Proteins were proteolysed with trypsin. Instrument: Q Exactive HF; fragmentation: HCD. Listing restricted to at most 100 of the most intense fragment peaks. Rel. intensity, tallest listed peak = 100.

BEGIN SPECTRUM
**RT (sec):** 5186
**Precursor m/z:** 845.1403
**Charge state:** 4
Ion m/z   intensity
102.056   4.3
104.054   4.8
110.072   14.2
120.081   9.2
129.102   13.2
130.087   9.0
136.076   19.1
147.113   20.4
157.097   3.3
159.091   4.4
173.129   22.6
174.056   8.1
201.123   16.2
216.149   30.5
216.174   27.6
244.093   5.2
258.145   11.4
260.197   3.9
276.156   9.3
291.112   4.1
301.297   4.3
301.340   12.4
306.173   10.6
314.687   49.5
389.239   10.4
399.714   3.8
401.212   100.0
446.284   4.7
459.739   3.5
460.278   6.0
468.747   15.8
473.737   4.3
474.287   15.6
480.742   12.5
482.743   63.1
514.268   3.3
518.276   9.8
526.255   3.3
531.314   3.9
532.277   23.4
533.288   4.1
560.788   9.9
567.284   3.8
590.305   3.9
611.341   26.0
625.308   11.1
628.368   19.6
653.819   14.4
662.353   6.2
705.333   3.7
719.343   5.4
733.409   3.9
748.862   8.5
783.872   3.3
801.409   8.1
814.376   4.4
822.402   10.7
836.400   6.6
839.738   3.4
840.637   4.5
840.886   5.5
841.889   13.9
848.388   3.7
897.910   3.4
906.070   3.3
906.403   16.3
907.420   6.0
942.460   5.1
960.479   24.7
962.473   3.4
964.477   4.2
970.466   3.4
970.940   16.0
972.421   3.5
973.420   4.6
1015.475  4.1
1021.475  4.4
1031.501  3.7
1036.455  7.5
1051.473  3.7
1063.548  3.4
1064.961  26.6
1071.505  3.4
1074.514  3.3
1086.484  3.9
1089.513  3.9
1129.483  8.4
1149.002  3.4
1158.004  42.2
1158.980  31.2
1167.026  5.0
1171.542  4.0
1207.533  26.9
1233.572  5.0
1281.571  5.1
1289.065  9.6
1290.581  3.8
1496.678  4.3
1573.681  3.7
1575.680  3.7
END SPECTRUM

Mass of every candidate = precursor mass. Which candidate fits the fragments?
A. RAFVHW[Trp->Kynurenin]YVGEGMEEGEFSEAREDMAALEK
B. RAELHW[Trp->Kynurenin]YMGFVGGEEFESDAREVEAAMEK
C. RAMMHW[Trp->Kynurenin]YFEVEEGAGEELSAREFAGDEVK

Answer: A
Matched b and y ions per candidate: 35 for A, 6 for B and 2 for C.

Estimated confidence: fairly high, 90%
Peak identities: y_1 147.11, y_2 276.16, y_3 389.24, y_4 460.28, y_5 531.31, y_6 662.35, y_10 2+ 567.28, y_13 2+ 748.86, y_15 2+ 841.89, y_16 2+ 906.40, y_17 2+ 970.94, y_18 2+ 1036.46, y_19 2+ 1064.96, y_20 2+ 1129.48, y_21 2+ 1158.00, y_22 2+ 1207.53, y_23 2+ 1289.07, y_27 2+ 1575.68, b_4 474.29, b_5 611.34, b_5 2+ 306.17, b_6 801.41, b_6 2+ 401.21, b_7 964.48, b_7 2+ 482.74, b_8 1063.55, b_8 2+ 532.28, b_9 2+ 560.79, b_10 2+ 625.31, b_11 2+ 653.82, b_12 2+ 719.34, b_13 2+ 783.87, b_14 2+ 848.39, b_23 3+ 906.07, b_25 3+ 973.42, y_1-H2O 129.10, y_1-NH3 130.09, y_2-H2O 258.15, y_16-NH3 2+ 897.91, y_21-H2O 2+ 1149.00, b_7-H2O 2+ 473.74, a_4 446.28, precursor-H2O 4+ 840.64, precursor-NH3 4+ 840.89, internal-VG 157.10, internal-GEG 244.09, imm. E 102.06, imm. M 104.05, imm. H 110.07, imm. F 120.08, imm. Y 136.08, imm. W 159.09